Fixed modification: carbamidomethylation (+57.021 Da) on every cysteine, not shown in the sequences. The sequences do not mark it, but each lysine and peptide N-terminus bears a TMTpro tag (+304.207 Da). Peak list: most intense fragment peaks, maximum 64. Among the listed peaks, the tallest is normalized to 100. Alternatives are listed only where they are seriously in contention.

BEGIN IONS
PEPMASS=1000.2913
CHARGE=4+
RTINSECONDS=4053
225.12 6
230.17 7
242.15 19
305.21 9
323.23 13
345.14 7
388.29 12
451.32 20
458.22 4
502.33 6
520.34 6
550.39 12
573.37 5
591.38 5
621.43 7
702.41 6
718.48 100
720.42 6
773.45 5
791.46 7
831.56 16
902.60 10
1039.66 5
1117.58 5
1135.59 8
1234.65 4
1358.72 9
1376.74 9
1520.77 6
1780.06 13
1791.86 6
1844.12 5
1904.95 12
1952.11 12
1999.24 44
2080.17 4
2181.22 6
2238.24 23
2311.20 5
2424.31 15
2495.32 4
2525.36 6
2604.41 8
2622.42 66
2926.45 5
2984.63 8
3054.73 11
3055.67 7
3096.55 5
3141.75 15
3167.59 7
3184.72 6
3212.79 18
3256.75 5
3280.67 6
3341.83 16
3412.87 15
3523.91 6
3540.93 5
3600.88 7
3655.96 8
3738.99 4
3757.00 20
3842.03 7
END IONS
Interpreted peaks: 718.48 [y4], 451.32 [y1], 831.56 [y5], 550.39 [y2], 902.60 [y6], 305.21 [tag ion], 3167.59 [b24], 345.14 [internal QTD], 621.43 [y3], 3280.67 [b25], 720.42 [internal EASK], 3096.55 [b23], 591.38 [internal ASK], 573.37 [internal ASK-18], 1039.66 [y7]
Candidates, best first:
  LQTDQAEASKPTWGTQGDFSTTHALPAVK 90%
Theoretical neutral mass: 3997.1367 Da; Intensity explained: 30%; Bonds covered: 7 of 28; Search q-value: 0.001; Protein match: Calcium-dependent secretion activator 1 (Cadps, Q62717); Organism: Rattus norvegicus; Residues whose order the peaks leave open: L1-T22

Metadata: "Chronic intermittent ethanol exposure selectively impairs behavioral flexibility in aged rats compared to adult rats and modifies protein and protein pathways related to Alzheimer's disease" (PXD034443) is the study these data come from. Species sampled: Rattus norvegicus. Conditions of this sample: material: hippocampus; time: young adult (8 weeks old at start); tmt mix: ethanol gavage and water gavage rats; fraction: 7. The peptides result from digestion with trypsin. Data acquired on Q Exactive HF.